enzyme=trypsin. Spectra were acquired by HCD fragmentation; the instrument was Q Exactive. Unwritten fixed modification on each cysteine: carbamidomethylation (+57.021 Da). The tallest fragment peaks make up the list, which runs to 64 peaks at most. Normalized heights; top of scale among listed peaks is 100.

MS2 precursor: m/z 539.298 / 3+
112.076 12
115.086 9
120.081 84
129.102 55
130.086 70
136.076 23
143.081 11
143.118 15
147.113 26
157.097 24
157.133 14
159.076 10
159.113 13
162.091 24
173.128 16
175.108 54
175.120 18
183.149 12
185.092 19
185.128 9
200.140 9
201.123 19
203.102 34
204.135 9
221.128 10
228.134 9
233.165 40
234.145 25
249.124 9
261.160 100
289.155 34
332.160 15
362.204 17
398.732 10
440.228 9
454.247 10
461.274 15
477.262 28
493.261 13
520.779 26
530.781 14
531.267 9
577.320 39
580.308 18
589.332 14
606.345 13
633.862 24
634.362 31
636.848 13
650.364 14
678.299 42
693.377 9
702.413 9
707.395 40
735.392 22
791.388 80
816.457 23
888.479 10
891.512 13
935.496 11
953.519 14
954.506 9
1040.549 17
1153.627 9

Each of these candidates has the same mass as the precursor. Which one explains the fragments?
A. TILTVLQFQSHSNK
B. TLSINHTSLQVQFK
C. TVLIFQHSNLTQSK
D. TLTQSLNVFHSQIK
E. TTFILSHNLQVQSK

Option E: TTFILSHNLQVQSK. The counts of b and y ions that match are 3 for A, 3 for B, 10 for C, 2 for D and 17 for E.

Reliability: 99%
Explained peaks: {"120.081": "immonium F", "129.102": "y1-H2O", "130.086": "y1-NH3", "147.113": "y1", "173.128": "internal LS-CO", "175.108": "a2", "185.092": "b2-H2O", "200.140": "internal NL-CO", "201.123": "internal LS", "203.102": "b2", "221.128": "internal TF-CO", "228.134": "internal NL", "233.165": "internal FI-CO", "234.145": "y2", "249.124": "internal TF", "261.160": "internal FI", "332.160": "b3-H2O", "362.204": "y3", "461.274": "y4", "477.262": "y8^2", "520.779": "y9^2", "577.320": "y10^2", "589.332": "y5", "633.862": "y11^2", "634.362": "y11^2 13C", "702.413": "y6", "707.395": "y12^2", "735.392": "b13^2", "816.457": "y7", "953.519": "y8", "1040.549": "y9", "1153.627": "y10"}